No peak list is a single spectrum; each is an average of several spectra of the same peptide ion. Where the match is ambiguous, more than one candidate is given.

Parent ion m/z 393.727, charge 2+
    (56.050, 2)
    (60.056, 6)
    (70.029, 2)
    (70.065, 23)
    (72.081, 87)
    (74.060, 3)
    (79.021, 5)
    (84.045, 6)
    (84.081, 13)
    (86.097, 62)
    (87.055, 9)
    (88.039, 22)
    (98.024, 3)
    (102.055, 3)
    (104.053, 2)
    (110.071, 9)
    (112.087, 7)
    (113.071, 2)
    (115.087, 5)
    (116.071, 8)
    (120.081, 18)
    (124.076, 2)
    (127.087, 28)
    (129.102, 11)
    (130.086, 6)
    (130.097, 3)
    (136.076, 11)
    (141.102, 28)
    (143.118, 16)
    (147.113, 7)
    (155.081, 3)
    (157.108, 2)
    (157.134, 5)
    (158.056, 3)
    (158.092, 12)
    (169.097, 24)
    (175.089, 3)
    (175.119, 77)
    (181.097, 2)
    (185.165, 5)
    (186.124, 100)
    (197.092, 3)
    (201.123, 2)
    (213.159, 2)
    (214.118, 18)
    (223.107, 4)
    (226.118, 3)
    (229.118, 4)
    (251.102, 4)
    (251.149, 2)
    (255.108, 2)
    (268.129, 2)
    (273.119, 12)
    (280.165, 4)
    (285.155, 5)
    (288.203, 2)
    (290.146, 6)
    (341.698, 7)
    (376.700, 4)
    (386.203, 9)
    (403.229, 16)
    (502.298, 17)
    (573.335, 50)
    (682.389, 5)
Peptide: NVAVLDR
Probability: 99%
PTMs: none
Formula: C33H59N11O11
Theoretical neutral mass: 785.4396 Da
Matched intensity: 64%
Stretches of unproven order: N1-V2
Peaks accounted for:
    (56.050, 2) ?
    (60.056, 6) ?
    (70.029, 2) ?
    (70.065, 23) ?
    (72.081, 87) V immonium
    (74.060, 3) ?
    (79.021, 5) ?
    (84.045, 6) ?
    (84.081, 13) ?
    (86.097, 62) L/I immonium
    (87.055, 9) a1
    (88.039, 22) D immonium
    (98.024, 3) ?
    (102.055, 3) ?
    (104.053, 2) ?
    (110.071, 9) ?
    (112.087, 7) R-NH3 immonium
    (113.071, 2) ?
    (115.087, 5) ?
    (116.071, 8) ?
    (120.081, 18) ?
    (124.076, 2) ?
    (127.087, 28) ?
    (129.102, 11) ?
    (130.086, 6) ?
    (130.097, 3) ?
    (136.076, 11) ?
    (141.102, 28) ?
    (143.118, 16) ?
    (147.113, 7) ?
    (155.081, 3) ?
    (157.108, 2) y1-H2O
    (157.134, 5) ?
    (158.056, 3) ?
    (158.092, 12) y1-NH3
    (169.097, 24) ?
    (175.089, 3) ?
    (175.119, 77) y1
    (181.097, 2) ?
    (185.165, 5) int VL-CO
    (186.124, 100) a2
    (197.092, 3) b2-NH3
    (201.123, 2) int LD-CO
    (213.159, 2) int VL
    (214.118, 18) b2
    (223.107, 4) ?
    (226.118, 3) ?
    (229.118, 4) int LD
    (251.102, 4) ?
    (251.149, 2) ?
    (255.108, 2) ?
    (268.129, 2) b3-NH3
    (273.119, 12) y2-NH3
    (280.165, 4) ?
    (285.155, 5) b3
    (288.203, 2) ?
    (290.146, 6) y2
    (341.698, 7) ?
    (376.700, 4) ?
    (386.203, 9) y3-NH3
    (403.229, 16) y3
    (502.298, 17) y4
    (573.335, 50) y5
    (682.389, 5) ?

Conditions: Species of origin: Escherichia coli. Precursor fragmentation: HCD.